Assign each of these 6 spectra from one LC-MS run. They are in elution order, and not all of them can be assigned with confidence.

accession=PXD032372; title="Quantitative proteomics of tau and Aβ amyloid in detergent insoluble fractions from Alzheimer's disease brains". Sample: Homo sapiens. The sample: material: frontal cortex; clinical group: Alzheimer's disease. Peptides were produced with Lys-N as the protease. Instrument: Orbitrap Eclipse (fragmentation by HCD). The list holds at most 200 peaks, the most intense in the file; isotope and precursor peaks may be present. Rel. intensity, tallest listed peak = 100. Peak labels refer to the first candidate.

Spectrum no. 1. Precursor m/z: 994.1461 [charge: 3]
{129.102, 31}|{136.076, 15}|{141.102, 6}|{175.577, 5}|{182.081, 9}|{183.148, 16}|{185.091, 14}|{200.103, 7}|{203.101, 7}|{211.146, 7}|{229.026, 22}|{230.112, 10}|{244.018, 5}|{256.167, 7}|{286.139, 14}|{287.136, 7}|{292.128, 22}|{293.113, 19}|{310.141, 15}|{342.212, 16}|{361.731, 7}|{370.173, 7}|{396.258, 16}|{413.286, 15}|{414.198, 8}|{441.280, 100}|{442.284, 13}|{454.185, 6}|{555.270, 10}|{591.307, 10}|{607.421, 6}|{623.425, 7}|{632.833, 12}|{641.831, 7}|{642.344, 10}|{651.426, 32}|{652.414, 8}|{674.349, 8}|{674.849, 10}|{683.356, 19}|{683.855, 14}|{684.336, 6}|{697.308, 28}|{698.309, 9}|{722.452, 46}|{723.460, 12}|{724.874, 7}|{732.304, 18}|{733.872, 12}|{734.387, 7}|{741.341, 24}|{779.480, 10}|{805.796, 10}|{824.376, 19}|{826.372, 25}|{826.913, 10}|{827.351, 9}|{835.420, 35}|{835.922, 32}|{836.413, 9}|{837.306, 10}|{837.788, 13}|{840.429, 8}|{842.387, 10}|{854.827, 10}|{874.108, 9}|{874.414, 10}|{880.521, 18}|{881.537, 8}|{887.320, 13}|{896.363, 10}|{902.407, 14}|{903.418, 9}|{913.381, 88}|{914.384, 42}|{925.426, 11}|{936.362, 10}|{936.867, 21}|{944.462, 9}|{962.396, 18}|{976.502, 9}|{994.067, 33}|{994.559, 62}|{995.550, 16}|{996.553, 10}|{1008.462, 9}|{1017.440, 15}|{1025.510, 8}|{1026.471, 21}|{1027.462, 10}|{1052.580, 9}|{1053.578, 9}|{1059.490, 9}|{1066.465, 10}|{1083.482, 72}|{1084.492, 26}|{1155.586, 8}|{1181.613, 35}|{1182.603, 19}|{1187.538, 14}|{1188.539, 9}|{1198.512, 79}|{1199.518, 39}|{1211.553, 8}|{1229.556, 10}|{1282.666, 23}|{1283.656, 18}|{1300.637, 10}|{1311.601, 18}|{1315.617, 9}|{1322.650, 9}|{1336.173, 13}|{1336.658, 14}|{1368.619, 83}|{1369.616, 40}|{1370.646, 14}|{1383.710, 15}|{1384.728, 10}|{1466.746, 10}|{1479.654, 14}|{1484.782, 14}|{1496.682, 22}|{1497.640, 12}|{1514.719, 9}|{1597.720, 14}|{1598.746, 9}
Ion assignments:
- y(1)+, 182.081
- y(2)+, 310.141
- y(5)+, 697.308
- y(7)+, 913.381
- y(8)+, 1026.471
- y(9)+, 1083.482
- y(10)+, 1198.512
- y(11)+, 1311.601
- y(12)+, 1368.619
- y(13)+, 1496.682
- y(14)+, 1597.720
- b(3)+, 342.212
- b(4)+, 441.280
- b(6)+, 651.426
- b(7)+, 722.452
- b(7)++, 361.731
- b(8)+, 779.480
- b(9)+, 880.521
- b(11)+, 1052.580
- b(12)+, 1181.613
- b(12)++, 591.307
- b(13)+, 1282.666
- b(13)++, 641.831
- b(14)+, 1383.710
- b(15)+, 1484.782
- b(17)++, 835.420
- b(25)++, 1300.637
- b(26)++, 1336.173
- y(2)-H2O+, 292.128
- y(2)-NH3+, 293.113
- y(7)-NH3+, 896.363
- y(8)-H2O+, 1008.462
- y(9)-NH3+, 1066.465
- y(13)-NH3+, 1479.654
- b(13)-H2O++, 632.833
- b(14)-H2O++, 683.356
- b(15)-H2O+, 1466.746
- b(15)-H2O++, 733.872
- b(17)-NH3++, 826.913
- b(21)-H2O++, 1025.510
- a(4)+, 413.286
- a(6)+, 623.425
- TT-H2O internal, 185.091
- AQ internal, 200.103
- TT internal, 203.101
- TQ internal, 230.112
- GVV internal, 256.167
- GLD internal, 286.139
- TQG internal, 287.136
- QGLD internal, 414.198
- Y immonium, 136.076
- b(4)+ M+1, 442.284
- b(14)-H2O++ M+1, 683.855
- y(5)+ M+1, 698.309
- b(7)+ M+1, 723.460
- b(17)++ M+1, 835.922
- y(7)+ M+1, 914.384
- b(11)+ M+1, 1053.578
- y(9)+ M+1, 1084.492
- y(10)+ M+1, 1199.518
- y(12)+ M+1, 1369.616
Plausible peptides:
1) (+57.02)-KGVVPLAGTDGETTTQGLDGLSERC(+57.02)AQY (prob. 30%)
2) K(+57.02)GVVPLAGTDGETTTQGLDGLSERC(+57.02)AQY (prob. 25%)
Measured neutral mass: 2979.416 Da

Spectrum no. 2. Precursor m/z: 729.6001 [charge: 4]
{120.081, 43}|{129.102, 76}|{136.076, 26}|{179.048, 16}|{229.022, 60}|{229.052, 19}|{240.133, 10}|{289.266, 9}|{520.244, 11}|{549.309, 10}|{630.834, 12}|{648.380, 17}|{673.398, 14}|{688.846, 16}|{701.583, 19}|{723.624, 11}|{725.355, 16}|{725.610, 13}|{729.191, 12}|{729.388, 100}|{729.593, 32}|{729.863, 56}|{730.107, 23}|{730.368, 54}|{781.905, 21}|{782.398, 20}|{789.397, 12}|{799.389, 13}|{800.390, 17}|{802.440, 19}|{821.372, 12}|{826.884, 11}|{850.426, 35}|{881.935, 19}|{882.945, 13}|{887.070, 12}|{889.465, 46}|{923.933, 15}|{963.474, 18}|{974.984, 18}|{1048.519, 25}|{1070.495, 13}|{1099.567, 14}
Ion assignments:
- y(5)+, 673.398
- y(6)+, 802.440
- y(7)+, 889.465
- y(13)++, 781.905
- y(14)++, 850.426
- y(20)+++, 799.389
- b(4)+, 520.244
- b(7)+, 821.372
- b(14)++, 826.884
- b(2)-H2O+, 240.133
- parent-NH3++++, 725.355
- F immonium, 120.081
- parent-NH3++++ M+1, 725.610
Plausible peptides:
1) KEFN(+0.98)AETFTFHADIC(+57.02)TLSEKERQI (prob. 85%)
Theoretical neutral mass: 2914.3807 Da | Bonds covered: 8 of 23 | Measured neutral mass: 2914.371 Da

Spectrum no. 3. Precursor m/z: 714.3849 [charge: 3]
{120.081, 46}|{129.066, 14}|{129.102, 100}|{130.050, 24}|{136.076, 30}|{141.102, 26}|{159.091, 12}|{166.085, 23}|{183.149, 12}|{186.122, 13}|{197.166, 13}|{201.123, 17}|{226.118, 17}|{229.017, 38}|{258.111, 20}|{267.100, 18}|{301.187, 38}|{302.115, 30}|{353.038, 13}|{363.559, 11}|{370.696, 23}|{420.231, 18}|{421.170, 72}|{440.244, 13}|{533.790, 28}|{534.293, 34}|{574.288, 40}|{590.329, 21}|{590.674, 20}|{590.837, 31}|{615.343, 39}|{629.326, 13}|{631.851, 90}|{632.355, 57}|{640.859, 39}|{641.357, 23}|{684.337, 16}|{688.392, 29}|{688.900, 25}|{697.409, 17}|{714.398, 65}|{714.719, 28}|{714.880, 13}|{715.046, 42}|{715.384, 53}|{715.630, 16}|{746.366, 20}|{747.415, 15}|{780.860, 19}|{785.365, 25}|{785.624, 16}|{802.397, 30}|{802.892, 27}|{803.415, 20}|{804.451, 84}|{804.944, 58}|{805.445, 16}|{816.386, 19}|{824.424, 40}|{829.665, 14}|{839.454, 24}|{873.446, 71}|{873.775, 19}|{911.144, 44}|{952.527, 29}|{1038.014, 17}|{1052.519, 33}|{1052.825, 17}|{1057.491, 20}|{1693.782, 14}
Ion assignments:
- y(2)+, 267.100
- y(4)+, 421.170
- y(17)+++, 629.326
- b(6)++, 370.696
- b(7)+, 839.454
- b(7)++, 420.231
- b(8)+, 952.527
- b(9)++, 533.790
- b(10)++, 590.329
- b(11)++, 640.859
- b(12)++, 697.409
- b(14)++, 804.451
- b(2)-NH3++, 120.081
- b(11)-H2O++, 631.851
- b(12)-H2O++, 688.392
- PGM(+15.99) internal, 302.115
- Y immonium, 136.076
- b(9)++ M+1, 534.293
- b(11)-H2O++ M+1, 632.355
- b(11)++ M+1, 641.357
Plausible peptides:
1) RVYSPHVLNLTLVDLPGM(+15.99)T (prob. 98%)
Theoretical neutral mass: 2140.1351 Da | Bonds covered: 11 of 18 | Measured neutral mass: 2140.133 Da

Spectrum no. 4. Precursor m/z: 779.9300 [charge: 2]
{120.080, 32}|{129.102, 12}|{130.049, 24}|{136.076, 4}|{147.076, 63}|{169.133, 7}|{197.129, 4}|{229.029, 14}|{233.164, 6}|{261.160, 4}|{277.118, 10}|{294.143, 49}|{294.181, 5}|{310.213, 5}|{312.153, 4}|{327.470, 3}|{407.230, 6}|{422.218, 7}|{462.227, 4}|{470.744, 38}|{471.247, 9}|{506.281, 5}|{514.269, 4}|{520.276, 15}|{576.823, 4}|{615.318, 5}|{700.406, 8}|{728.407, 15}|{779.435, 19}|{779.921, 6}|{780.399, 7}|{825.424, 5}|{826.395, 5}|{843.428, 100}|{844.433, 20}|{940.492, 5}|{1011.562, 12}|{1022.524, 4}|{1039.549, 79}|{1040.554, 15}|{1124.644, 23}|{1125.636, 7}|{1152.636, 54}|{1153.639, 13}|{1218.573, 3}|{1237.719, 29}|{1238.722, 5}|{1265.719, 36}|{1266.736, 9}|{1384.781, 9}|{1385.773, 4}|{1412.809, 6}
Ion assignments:
- y(1)+, 147.076
- y(2)+, 294.143
- y(3)+, 407.230
- b(5)+, 514.269
- b(6)+, 615.318
- b(7)+, 728.407
- b(8)+, 843.428
- b(8)++, 422.218
- b(9)+, 940.492
- b(9)++, 470.744
- b(10)+, 1039.549
- b(10)++, 520.276
- b(11)+, 1152.636
- b(11)++, 576.823
- b(12)+, 1265.719
- y(1)-NH3+, 130.049
- y(2)-NH3+, 277.118
- b(8)-H2O+, 825.424
- b(8)-NH3+, 826.395
- b(9)-NH3++, 462.227
- b(10)-NH3+, 1022.524
- a(7)+, 700.406
- a(11)+, 1124.644
- a(12)+, 1237.719
- PV-CO internal, 169.133
- PV internal, 197.129
- LF-CO internal, 233.164
- LF internal, 261.160
- PVI internal, 310.213
- DPV internal, 312.153
- F immonium, 120.080
- b(9)++ M+1, 471.247
- b(8)+ M+1, 844.433
- b(10)+ M+1, 1040.554
- b(11)+ M+1, 1153.639
- a(12)+ M+1, 1238.722
Plausible peptides:
1) RSVGNTIDPVILFQ (prob. 99%)
Theoretical neutral mass: 1557.8515 Da | Bonds covered: 9 of 13 | Measured neutral mass: 1557.845 Da

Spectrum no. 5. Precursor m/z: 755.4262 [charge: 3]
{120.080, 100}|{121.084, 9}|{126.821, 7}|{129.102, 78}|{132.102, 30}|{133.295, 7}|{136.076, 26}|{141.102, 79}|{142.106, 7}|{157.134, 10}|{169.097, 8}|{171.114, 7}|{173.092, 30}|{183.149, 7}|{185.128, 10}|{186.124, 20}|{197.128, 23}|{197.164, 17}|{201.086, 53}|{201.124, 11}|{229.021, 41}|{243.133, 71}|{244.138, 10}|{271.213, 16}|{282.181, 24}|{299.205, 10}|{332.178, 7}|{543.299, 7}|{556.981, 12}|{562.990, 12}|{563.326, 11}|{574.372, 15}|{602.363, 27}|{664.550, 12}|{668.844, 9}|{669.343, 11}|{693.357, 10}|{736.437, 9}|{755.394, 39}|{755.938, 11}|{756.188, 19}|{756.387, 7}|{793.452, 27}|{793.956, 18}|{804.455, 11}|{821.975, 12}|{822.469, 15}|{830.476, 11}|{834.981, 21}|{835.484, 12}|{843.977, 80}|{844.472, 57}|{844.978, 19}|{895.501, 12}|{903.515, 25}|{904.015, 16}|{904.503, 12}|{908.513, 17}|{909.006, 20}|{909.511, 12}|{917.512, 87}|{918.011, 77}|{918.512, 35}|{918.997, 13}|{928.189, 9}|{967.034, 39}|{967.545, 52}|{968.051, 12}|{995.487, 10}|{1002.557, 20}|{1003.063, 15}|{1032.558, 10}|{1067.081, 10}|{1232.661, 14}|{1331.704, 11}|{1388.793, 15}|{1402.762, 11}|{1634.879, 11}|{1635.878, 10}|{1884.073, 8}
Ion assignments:
- y(1)+, 132.102
- y(3)+, 332.178
- b(1)+, 186.124
- b(2)+, 299.205
- b(5)+, 602.363
- b(7)+, 804.455
- b(9)+, 1032.558
- b(13)++, 736.437
- b(14)++, 793.452
- b(15)++, 843.977
- b(16)++, 917.512
- b(17)++, 967.034
- b(18)++, 1002.557
- b(19)++, 1067.081
- y(2)-H2O+, 243.133
- b(2)-NH3+, 282.181
- b(2)-H2O++, 141.102
- b(15)-H2O++, 834.981
- b(16)-H2O++, 908.513
- a(2)+, 271.213
- VA internal, 171.114
- AE-CO internal, 173.092
- AE internal, 201.086
- VT internal, 201.124
- F immonium, 120.080
- F immonium M+1, 121.084
- y(2)-H2O+ M+1, 244.138
- b(14)++ M+1, 793.956
- b(15)-H2O++ M+1, 835.484
- b(15)++ M+1, 844.472
- b(15)++ M+2, 844.978
- b(16)++ M+1, 918.011
- b(16)++ M+2, 918.512
- b(18)++ M+1, 1003.063
Plausible peptides:
1) (+57.02)-KIFGVTTLDIVRANTFVAEL (prob. 45%)
2) K(+57.02)IFGVTTLDIVRANTFVAEL (prob. 40%)
Measured neutral mass: 2263.257 Da

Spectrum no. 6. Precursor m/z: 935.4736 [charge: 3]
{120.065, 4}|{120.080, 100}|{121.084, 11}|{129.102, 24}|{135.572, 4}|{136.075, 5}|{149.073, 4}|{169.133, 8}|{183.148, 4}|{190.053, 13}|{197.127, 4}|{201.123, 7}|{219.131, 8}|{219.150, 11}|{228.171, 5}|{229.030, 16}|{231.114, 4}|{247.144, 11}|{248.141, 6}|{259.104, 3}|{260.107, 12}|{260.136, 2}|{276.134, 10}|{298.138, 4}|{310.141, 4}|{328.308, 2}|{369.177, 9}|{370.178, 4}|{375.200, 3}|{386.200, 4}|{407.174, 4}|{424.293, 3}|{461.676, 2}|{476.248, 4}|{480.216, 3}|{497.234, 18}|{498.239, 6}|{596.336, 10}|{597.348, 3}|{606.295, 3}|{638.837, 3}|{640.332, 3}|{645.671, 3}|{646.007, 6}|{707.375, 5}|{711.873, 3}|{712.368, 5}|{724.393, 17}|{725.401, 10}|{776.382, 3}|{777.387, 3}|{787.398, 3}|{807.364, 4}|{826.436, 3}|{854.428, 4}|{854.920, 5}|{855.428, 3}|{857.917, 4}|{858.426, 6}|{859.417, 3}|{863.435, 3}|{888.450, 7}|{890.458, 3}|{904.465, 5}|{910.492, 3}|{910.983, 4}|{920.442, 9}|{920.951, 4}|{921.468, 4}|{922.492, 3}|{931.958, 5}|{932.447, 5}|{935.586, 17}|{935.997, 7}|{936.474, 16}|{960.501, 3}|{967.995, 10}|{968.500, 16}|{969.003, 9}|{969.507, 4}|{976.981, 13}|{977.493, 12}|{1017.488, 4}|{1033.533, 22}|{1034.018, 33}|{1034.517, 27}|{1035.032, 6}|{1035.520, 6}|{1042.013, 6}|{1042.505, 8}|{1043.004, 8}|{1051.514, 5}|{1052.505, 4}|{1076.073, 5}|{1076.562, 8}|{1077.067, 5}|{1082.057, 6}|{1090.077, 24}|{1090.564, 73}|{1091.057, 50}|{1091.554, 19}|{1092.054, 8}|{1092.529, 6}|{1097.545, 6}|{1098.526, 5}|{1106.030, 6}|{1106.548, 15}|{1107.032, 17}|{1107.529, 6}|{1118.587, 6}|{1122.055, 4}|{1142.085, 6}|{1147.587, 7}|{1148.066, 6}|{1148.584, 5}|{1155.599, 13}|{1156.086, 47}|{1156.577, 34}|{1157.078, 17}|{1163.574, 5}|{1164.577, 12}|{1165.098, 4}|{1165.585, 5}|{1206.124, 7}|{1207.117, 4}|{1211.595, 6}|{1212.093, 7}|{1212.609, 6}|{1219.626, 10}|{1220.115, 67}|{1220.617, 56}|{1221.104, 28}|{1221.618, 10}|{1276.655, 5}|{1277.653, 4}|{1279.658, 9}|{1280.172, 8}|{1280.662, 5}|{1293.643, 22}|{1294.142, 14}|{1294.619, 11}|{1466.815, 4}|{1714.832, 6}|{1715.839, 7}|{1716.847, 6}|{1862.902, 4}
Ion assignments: -
Plausible peptides: none found
Measured neutral mass: 2803.399 Da